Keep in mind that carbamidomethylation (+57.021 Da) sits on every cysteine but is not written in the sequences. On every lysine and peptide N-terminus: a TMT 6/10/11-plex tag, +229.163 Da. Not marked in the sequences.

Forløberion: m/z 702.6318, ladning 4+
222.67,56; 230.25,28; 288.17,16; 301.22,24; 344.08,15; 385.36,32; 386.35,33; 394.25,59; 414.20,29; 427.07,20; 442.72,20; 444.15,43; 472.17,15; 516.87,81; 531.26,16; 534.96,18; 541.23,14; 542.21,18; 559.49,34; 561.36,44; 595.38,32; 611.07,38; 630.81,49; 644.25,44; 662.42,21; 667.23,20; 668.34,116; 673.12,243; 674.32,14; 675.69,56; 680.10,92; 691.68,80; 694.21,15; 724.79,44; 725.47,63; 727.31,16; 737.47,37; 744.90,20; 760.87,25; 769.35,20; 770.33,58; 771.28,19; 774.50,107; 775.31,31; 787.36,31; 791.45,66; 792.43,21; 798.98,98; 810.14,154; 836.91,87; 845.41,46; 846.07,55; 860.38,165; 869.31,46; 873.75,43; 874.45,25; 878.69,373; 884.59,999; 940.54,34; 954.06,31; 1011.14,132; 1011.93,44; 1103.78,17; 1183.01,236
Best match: AIFTESVKNVAAGCNPMDLRR (confident, 99%)
Chemical formula: C115[13C]8H205N33[15N]2O35S2
Monoisotopic mass: 2806.4988 Da
Precursor error: -0.2 ppm
Intensity explained: 76%
Backbone bonds with an ion: 14 of 20
Protein: Heat shock protein 60, mitochondrial (HSP60, P19882)
Position in protein: 119-139
Species: Saccharomyces cerevisiae
Observed mass: 2806.498 Da
Order taken from the database: S6-K8, G13-C14, P16-M17, L19-R21
Fragment annotation:
* 444.15 = y3
* 222.67 = y3 2+
* 559.49 = y4
* 787.36 = y6
* 394.25 = y6 2+
* 595.38 = y10 2+
* 630.81 = y11 2+
* 680.10 = y12 2+
* 737.47 = y13 2+
* 673.12 = y16 3+
* 798.98 = y19 3+
* 301.22 = b1
* 414.20 = b2
* 561.36 = b3
* 662.42 = b4
* 791.45 = b5
* 668.34 = b8 2+
* 774.50 = b10 2+
* 810.14 = b11 2+
* 845.41 = b12 2+
* 954.06 = b14 2+
* 1011.14 = b15 2+
* 1183.01 = b18 2+
* 769.35 = y6-H2O
* 770.33 = y6-NH3
* 884.59 = y7-NH3
* 860.38 = b6-H2O
* 386.35 = a2
* 878.69 = b20 3+ or b6
* 771.28 = y6-NH3 isotope
* 792.43 = b5 isotope

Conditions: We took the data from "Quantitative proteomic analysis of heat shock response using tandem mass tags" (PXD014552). Sample source (organism): Saccharomyces cerevisiae. Experimental condition: run type: fraction series; method: TMT 2-plex, multinotch SPS-MS3, Orbitrap Fusion; fraction: super-fraction 7. The fragment scans are low resolution (about ±0.5 m/z).